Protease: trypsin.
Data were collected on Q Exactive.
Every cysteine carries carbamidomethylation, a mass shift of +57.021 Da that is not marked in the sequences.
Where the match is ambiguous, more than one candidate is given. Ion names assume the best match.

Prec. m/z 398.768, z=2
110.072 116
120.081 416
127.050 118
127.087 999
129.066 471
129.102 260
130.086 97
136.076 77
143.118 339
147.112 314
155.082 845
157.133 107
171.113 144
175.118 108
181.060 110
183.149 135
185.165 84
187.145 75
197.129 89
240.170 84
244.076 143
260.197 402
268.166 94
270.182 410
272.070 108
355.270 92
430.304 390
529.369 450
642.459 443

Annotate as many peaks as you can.
147.112 is y1 +K, 260.197 is y2 +L, 430.304 is y4 +GI, 529.369 is y5 +V, 642.459 is y6 +I, 155.082 is b2 +GP, 268.166 is b3 +I, 129.102 is y1-H2O, 130.086 is y1-NH3, 355.270 is y3-H2O, 127.087 is a2, 240.170 is a3, 143.118 is internal-GI-CO, 171.113 is internal-GI, 270.182 is internal-IVG

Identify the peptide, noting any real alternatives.
* GPIVGILK (99%)